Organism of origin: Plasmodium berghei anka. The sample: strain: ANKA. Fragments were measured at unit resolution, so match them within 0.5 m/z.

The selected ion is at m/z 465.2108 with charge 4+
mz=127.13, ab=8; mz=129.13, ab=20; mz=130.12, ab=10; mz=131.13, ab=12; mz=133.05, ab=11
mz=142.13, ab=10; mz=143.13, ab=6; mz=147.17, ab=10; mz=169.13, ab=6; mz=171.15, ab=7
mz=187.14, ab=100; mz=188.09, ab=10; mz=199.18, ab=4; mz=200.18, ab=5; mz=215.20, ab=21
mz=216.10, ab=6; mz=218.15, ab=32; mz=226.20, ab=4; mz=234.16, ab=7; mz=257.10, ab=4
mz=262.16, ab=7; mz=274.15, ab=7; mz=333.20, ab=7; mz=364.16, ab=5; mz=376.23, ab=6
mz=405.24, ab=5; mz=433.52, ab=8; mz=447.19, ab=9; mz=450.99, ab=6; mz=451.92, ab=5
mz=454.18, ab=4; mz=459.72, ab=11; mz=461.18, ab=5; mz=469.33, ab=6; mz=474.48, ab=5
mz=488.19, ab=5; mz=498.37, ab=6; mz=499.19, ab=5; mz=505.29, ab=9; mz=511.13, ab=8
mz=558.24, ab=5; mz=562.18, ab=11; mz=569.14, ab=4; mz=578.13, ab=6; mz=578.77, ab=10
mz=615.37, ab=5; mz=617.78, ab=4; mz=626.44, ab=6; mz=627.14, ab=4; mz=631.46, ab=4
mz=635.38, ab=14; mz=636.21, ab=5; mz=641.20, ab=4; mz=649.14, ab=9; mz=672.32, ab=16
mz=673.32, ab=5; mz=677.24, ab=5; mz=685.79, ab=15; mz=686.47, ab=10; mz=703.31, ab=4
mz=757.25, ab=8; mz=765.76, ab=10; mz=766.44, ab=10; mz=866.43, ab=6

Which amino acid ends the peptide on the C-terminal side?
Lysine, i.e. K.

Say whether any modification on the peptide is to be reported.
Yes, the peptide carries carbamidomethylation on C4 and carbamidomethylation on C7.

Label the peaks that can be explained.
129.13 → y1-H2O
147.17 → y1
187.14 → a2
200.18 → y2-H2O
215.20 → b2
218.15 → y2
333.20 → y3
405.24 → y8++
498.37 → y10++
558.24 → y5
615.37 → y6
635.38 → y12++
672.32 → y7
673.32 → y7 isotope
685.79 → y13++
703.31 → b6
765.76 → y14++
866.43 → y9

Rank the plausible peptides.
DVIC(cam)TNC(cam)EGHGGPKDAK - 99%

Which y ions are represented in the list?
y1, y2, y3, y5, y6, y7, y8, y9, y10, y12, y13 and y14.

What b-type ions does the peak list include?
b2 and b6.